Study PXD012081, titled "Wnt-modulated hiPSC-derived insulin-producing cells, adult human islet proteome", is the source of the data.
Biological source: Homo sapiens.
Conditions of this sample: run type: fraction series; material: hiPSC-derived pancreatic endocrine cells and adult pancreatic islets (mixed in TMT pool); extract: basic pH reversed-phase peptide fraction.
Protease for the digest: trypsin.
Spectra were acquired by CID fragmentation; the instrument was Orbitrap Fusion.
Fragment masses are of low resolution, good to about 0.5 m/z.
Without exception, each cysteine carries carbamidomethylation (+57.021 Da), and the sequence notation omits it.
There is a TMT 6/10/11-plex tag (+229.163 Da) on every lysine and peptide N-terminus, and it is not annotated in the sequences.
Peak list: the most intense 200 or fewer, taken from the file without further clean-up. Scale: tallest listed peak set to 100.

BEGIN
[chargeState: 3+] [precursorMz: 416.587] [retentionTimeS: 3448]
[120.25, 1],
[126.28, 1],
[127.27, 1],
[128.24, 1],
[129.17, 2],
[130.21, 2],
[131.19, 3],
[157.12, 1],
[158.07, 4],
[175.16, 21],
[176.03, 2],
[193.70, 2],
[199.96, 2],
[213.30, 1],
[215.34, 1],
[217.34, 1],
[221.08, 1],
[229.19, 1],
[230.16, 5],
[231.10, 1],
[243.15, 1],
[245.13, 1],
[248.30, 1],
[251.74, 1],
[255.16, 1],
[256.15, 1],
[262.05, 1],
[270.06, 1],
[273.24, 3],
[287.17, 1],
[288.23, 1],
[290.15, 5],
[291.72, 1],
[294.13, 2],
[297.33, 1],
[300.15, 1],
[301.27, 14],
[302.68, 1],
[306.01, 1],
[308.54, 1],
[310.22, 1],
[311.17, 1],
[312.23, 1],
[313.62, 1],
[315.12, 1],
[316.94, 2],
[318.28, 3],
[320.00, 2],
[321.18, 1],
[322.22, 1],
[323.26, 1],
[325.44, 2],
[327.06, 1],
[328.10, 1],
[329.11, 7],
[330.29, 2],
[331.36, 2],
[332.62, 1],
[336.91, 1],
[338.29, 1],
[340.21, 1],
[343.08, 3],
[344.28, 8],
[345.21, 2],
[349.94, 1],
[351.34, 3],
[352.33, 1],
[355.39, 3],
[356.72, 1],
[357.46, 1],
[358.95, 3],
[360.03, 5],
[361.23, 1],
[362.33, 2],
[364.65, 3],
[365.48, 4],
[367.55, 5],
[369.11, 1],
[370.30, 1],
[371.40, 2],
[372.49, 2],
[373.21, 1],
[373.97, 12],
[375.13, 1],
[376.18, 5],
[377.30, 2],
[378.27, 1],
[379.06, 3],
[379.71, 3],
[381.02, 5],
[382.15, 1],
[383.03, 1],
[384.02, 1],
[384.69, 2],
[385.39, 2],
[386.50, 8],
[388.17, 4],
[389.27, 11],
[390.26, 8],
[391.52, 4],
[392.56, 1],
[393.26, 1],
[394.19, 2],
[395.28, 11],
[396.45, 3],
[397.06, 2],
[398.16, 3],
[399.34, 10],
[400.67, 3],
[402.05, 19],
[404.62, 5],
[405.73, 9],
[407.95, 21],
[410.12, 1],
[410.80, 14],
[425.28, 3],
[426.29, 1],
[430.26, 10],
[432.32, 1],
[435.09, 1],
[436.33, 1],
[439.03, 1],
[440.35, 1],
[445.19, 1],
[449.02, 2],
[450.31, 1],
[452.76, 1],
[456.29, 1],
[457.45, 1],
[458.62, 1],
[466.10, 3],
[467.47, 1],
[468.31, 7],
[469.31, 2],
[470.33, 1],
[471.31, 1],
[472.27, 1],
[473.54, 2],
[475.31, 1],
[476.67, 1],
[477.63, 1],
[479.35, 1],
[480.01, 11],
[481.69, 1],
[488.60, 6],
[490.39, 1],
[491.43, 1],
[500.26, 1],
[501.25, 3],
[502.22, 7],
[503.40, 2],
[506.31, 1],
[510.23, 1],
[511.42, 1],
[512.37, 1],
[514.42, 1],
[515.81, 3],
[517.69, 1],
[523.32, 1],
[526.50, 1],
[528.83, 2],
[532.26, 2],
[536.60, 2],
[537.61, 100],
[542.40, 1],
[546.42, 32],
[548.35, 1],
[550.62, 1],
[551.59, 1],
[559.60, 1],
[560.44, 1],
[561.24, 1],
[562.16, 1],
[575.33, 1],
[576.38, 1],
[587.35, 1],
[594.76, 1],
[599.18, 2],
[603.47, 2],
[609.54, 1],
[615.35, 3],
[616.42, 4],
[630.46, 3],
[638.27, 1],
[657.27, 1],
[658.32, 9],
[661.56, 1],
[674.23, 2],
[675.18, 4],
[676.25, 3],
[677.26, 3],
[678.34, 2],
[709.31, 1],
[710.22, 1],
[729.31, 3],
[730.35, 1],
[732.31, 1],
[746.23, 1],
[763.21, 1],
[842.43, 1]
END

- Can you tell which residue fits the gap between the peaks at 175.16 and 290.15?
  The difference is 114.99, which corresponds to aspartate (D), residue mass 115.03.

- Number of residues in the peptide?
  8 residues long.

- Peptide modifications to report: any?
  Negative.

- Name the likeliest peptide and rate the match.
  RVFNIVDR
Confidence in the match: 0.99
Alternatives: none close

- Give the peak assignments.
  175.16 [y1], 290.15 [y2], 373.97 [b4^2+], 386.50 [b1], 389.27 [y3], 410.80 [precursor-H2O^3+], 430.26 [b5^2+], 480.01 [b6^2+], 537.61 [b7^2+], 616.42 [y5]

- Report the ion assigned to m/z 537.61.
  The peak at m/z 537.61 is b7^2+: the first 7 residues (RVFNIVD), charge 2+.

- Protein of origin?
  E3 ubiquitin-protein ligase listerin (LTN1, O94822), residues 1589 to 1596.